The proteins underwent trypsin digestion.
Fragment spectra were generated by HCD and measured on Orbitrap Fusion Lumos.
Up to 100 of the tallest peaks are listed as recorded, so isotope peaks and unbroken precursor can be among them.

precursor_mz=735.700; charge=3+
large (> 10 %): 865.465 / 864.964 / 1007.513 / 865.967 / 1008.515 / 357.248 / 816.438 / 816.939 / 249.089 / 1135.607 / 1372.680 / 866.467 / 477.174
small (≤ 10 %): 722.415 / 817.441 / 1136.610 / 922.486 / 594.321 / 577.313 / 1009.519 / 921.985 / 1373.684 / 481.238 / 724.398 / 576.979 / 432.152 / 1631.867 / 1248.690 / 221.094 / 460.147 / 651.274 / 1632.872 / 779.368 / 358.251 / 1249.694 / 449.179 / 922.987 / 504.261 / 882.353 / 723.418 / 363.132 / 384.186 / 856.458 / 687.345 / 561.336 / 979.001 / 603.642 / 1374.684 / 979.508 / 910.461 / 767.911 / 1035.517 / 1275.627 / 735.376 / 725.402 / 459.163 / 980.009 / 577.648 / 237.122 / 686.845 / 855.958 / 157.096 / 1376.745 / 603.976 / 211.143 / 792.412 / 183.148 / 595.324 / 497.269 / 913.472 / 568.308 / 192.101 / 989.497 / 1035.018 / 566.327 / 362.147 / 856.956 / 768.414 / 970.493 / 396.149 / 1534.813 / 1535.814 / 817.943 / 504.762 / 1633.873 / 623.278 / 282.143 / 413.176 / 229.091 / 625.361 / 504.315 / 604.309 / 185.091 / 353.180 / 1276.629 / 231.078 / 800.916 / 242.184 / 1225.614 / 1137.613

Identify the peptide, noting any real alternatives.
{"M[+15.9949]TNNPPSAQIKPGEYGFPLK": "firm"}

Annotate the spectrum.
[(183.15, "internal PL-CO"), (185.09, "b2-CH4SO"), (211.14, "internal PL"), (221.09, "a2"), (229.09, "internal NN"), (231.08, "b2-H2O"), (242.18, "y2-H2O"), (249.09, "b2"), (282.14, "internal PPS"), (353.18, "internal PPSA"), (357.25, "y3"), (358.25, "y3+i"), (363.13, "b3"), (384.19, "internal PSAQ"), (413.18, "b4-CH4SO"), (449.18, "a4"), (459.16, "b4-H2O"), (460.15, "b4-NH3"), (477.17, "b4"), (481.24, "internal PPSAQ"), (497.27, "internal PSAQI"), (504.26, "y9(2+)"), (504.32, "y4"), (504.76, "y9(2+)+i"), (561.34, "y5"), (568.31, "y10(2+)"), (594.32, "internal PPSAQI"), (595.32, "internal PPSAQI+i"), (625.36, "internal PSAQIK"), (651.27, "internal PGEYGF"), (724.40, "y6"), (725.40, "y6+i"), (767.91, "y14(2+)"), (768.41, "y14(2+)+i"), (816.44, "y15(2+)"), (816.94, "y15(2+)+i"), (817.44, "y15(2+)+2i"), (817.94, "y15(2+)+3i"), (855.96, "y16-H2O(2+)"), (856.46, "y16-NH3(2+)"), (856.96, "y16-NH3(2+)+i"), (864.96, "y16(2+)"), (865.47, "y16(2+)+i"), (865.97, "y16(2+)+2i"), (866.47, "y16(2+)+3i"), (910.46, "y8"), (913.47, "y17-NH3(2+)"), (921.99, "y17(2+)"), (922.49, "y17(2+)+i"), (922.99, "y17(2+)+2i"), (970.49, "y18-NH3(2+)"), (979.00, "y18(2+)"), (979.51, "y18(2+)+i"), (980.01, "y18(2+)+2i"), (989.50, "y9-H2O"), (1007.51, "y9"), (1008.52, "y9+i"), (1009.52, "y9+2i"), (1135.61, "y10"), (1136.61, "y10+i"), (1137.61, "y10+2i"), (1248.69, "y11"), (1249.69, "y11+i"), (1376.75, "y12"), (1534.81, "y14"), (1535.81, "y14+i"), (1631.87, "y15"), (1632.87, "y15+i"), (1633.87, "y15+2i")]